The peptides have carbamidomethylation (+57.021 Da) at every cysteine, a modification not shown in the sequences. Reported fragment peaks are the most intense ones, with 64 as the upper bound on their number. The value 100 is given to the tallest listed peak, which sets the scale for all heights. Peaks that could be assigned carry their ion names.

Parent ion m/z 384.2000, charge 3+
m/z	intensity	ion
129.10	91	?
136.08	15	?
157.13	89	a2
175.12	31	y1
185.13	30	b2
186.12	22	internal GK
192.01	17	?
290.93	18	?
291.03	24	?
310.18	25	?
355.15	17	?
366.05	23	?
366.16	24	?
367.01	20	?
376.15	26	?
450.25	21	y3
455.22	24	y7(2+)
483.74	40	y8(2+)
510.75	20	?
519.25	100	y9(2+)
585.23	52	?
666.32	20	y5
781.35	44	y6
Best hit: LAGKDTDFQR
Confidence: 0.99
Mods: none | Chemical formula: C49H79N15O17 | Bond coverage: 7 of 9 | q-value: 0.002 | Observed mass: 1149.578 Da

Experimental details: The sample: material: biological traces on historical clothing; extract: SDS-PAGE single band, trypsin digest. The protein sample was treated with trypsin for digestion. The instrument used was Orbitrap Astral.